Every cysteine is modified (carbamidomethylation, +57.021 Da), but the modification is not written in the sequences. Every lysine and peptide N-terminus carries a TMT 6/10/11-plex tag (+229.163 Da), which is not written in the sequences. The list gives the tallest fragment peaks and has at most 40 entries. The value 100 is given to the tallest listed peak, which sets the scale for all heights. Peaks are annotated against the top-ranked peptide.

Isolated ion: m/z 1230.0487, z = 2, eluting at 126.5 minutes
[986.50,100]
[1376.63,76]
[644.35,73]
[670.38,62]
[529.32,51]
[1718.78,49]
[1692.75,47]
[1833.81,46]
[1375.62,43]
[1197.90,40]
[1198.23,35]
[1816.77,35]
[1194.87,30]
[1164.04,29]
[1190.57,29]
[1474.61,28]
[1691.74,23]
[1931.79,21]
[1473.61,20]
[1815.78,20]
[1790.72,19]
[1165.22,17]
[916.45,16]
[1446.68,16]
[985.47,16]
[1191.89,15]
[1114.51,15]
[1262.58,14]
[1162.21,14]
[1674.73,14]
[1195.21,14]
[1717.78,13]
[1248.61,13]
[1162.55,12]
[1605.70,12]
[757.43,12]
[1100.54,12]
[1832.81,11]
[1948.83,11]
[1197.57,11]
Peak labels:
* 670.38 = y3 +MYK
* 916.45 = y5 +MD
* 1473.61 = y9
* 529.32 = b3 +AID
* 644.35 = b4 +D
* 757.43 = b5 +L
* 986.50 = b7 +ND
* 1100.54 = b8 +N
* 985.47 = y6-98
* 1114.51 = y7-98
* 1375.62 = y9-98
* 1717.78 = y12-98
* 1832.81 = y13-98
* 1691.74 = b13-98
* 1474.61 = y9 13C
Sequence: AIDDLNDNFES[Phospho]MDMYK
Confidence: very high
Modifications: phosphorylation on S11
Molecular formula: C97[13C]8H162N21[15N]2O38PS2
Theoretical neutral mass: 2458.0839 Da
Precursor mass error: -0.4 ppm
Cleavages seen: 7 of 15
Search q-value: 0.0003
Protein match: TOM1-like protein, putative (PF3D7_1307700, Q8IEN8)
Neutral mass: 2458.083 Da

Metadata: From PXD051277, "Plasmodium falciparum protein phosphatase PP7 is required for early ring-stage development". In terms of species, the sample is from Plasmodium falciparum 3D7. Digestion enzyme: trypsin. Acquisition: CID on Orbitrap Eclipse.